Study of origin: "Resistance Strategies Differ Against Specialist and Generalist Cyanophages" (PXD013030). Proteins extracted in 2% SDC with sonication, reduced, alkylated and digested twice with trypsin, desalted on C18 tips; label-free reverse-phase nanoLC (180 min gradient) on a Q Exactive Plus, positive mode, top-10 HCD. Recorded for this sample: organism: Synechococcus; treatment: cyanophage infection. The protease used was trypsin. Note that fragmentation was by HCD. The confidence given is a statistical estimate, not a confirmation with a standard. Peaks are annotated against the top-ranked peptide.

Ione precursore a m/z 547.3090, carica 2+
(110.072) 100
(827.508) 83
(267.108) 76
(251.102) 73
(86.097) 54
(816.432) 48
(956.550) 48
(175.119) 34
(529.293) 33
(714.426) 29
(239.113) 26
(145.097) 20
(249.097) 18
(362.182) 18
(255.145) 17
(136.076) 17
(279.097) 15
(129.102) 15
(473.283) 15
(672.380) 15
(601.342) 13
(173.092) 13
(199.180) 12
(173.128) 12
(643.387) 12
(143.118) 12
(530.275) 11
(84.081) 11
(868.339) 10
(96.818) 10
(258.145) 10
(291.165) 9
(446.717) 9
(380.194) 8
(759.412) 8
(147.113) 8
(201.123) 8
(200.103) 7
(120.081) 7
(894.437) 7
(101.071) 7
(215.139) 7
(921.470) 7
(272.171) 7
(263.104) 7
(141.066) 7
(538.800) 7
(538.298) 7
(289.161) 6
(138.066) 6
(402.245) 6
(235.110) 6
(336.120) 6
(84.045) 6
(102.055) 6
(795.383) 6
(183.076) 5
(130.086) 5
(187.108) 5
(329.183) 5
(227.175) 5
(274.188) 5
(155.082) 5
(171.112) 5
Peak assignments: 175.119 y1+ +R, 274.188 y2+ +V, 643.387 y5+ +QQL, 714.426 y6+ +A, 827.508 y7+ +L, 956.550 y8+ +E, 267.108 b2+ +HE, 380.194 b3+ +L, 249.097 b2-H2O+, 362.182 b3-H2O+, 239.113 a2+, 538.298 parent-H2O++, 538.800 parent-NH3++, 200.103 internal AQ, 84.045 immonium E-H2O, 86.097 immonium L/I, 101.071 immonium Q, 102.055 immonium E, 110.072 immonium H
Sequence: HELAQQLVR
Reliability: confident, 99%
Modifications: none
Elemental formula: C47H80N16O14
Mass error: -0.5 ppm
Intensity explained: 50%
Bonds covered: 6 of 8
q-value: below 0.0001
Observed mass: 1092.603 Da
Residues whose order the peaks leave open: Q5-L7
Apparently also in the isolation window: DYGSAQALNR (2+, m/z 547.76): 279.097 b2+, 289.161 y2+, 336.120 b3+, 402.245 y3+, 473.283 y4+, 601.342 y5+, 672.380 y6+, 759.412 y7+, 816.432 y8+